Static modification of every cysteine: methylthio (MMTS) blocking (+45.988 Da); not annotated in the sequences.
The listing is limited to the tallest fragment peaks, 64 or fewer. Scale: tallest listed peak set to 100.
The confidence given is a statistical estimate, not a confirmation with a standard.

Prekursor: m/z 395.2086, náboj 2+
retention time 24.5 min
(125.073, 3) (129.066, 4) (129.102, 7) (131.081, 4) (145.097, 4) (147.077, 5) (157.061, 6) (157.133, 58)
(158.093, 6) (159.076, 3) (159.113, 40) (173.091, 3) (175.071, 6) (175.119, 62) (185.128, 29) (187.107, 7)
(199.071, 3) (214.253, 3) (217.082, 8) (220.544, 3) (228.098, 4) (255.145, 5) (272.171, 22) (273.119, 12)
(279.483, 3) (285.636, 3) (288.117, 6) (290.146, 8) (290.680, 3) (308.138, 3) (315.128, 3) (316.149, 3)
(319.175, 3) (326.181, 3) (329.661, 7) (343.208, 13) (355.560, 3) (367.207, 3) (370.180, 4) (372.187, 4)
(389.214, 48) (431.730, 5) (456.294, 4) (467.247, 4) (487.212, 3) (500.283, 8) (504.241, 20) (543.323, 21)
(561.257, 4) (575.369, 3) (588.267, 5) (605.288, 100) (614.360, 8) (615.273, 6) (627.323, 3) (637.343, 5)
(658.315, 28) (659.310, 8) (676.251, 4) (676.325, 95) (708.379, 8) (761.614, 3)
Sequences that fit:
1. IATDVDR - 99%
Chemical formula: C32H56N10O13
Calculated mass: 788.4028 Da
Precursor error: -0.2 ppm
Share of listed intensity explained: 66%
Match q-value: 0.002
Stretches of unproven order: none
Fragment annotation: 145.097 (int. AT-28) | 157.133 (a2) | 158.093 (y1-17) | 173.091 (int. AT) | 175.119 (y1) | 185.128 (b2) | 199.071 (int. TD-18) | 217.082 (int. TD) | 273.119 (y2-17) | 288.117 (int. ATD) | 290.146 (y2) | 316.149 (int. TDV) | 329.661 (y6-18^2) | 372.187 (y3-17) | 389.214 (y3) | 487.212 (y4-17) | 504.241 (y4) | 588.267 (y5-17) | 605.288 (y5) | 658.315 (y6-18) | 676.325 (y6)

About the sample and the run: The sample was prepared from Marchantia polymorpha. The protease used was trypsin. Spectra were acquired by HCD fragmentation; the instrument was Orbitrap Exploris 480.